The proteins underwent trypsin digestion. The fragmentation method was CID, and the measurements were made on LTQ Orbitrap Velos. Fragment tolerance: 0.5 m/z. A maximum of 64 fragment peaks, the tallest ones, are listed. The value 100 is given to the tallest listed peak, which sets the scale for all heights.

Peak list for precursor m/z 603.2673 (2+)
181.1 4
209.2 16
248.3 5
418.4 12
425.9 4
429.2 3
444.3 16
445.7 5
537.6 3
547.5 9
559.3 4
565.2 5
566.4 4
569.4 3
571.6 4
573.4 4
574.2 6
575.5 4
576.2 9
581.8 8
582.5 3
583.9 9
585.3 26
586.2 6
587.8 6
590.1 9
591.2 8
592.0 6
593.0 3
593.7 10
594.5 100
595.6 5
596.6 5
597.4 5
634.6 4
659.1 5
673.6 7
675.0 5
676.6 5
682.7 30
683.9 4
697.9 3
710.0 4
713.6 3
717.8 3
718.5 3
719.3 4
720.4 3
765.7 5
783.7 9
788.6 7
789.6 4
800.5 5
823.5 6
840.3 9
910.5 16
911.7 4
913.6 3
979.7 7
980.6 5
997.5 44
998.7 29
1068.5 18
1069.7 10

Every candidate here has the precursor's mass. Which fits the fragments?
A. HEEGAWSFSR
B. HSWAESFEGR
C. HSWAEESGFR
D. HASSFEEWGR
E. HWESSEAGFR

Option D: HASSFEEWGR.

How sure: very high
Interpreted peaks: 181.1 [a2], 209.2 [b2], 418.4 [y3], 547.5 [y4], 594.5 [precursor-H2O(2+)], 788.6 [b7], 789.6 [b7 13C], 823.5 [y6], 910.5 [y7], 911.7 [y7 13C], 979.7 [y8-H2O], 997.5 [y8], 1068.5 [y9], 1069.7 [y9 13C]